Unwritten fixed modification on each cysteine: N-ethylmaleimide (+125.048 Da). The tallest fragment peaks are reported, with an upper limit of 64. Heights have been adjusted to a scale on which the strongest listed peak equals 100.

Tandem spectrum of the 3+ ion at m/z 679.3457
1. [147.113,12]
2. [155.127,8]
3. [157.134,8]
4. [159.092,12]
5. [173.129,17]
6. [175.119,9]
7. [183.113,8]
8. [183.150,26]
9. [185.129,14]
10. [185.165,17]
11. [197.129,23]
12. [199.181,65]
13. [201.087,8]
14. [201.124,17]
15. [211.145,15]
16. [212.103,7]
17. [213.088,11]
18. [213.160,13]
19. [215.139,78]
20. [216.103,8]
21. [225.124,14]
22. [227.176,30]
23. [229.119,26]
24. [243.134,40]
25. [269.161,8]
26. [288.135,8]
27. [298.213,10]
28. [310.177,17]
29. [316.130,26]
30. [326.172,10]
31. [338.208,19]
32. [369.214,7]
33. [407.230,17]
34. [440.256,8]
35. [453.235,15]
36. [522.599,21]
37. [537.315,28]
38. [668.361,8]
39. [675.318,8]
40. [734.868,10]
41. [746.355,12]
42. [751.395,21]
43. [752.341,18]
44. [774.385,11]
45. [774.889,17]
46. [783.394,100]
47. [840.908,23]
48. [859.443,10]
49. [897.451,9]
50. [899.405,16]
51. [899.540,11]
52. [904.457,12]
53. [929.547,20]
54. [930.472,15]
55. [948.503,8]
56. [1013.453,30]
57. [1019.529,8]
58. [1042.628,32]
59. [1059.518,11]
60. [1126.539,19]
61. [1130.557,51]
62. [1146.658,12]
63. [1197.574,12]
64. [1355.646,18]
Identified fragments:
147.113 → y1 +K
310.177 → y2 +Y
752.341 → y6
899.405 → y7 +F
1013.453 → y8 +N
1126.539 → y9 +L
1197.574 → y10 +A
1355.646 → y12 +GT
734.868 → y13++ +L
783.394 → y14++ +P
840.908 → y15++ +D
897.451 → y16++ +L
243.134 → b2 +EL
751.395 → y14-CH4SO++
774.385 → y14-H2O++
225.124 → b2-H2O
338.208 → b3-H2O
453.235 → b4-H2O
215.139 → a2
326.172 → int. LDP
369.214 → int. PLGT
774.889 → y14-H2O++ isotope
Match: ELLDPLGTALNFSM(+15.99)AHYK (99%)
Modifications: oxidation on M14; Monoisotopic mass: 2035.0085 Da; Explained intensity: 43%; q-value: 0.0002; Protein match: RE73310p (CG30493;CG30496;l(2)08492, Q7JRC9); Protein positions: 527-544; Taxon: Drosophila melanogaster; Observed mass: 2035.015 Da; Stretches of unproven order: E1-L2, G7-T8, S13-H16

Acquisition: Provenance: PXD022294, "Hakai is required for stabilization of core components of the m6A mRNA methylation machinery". Source species: Drosophila melanogaster. The study asks how the E3 ubiquitin ligase Hakai contributes to the m6A mRNA methyltransferase complex in Drosophila S2R+ cells. Proteome analyses compared Hakai-depleted cells with lacZ dsRNA control cells using SILAC forward and reverse label swaps, and label-free proteomes were acquired for control knockdowns. Conditions of this sample: strain: S2R+; material: cells; silac mix: Hakai knockdown (heavy) vs lacZ control knockdown (light), forward. The proteins underwent trypsin digestion. Fragmentation by HCD; spectra measured on Q Exactive Plus.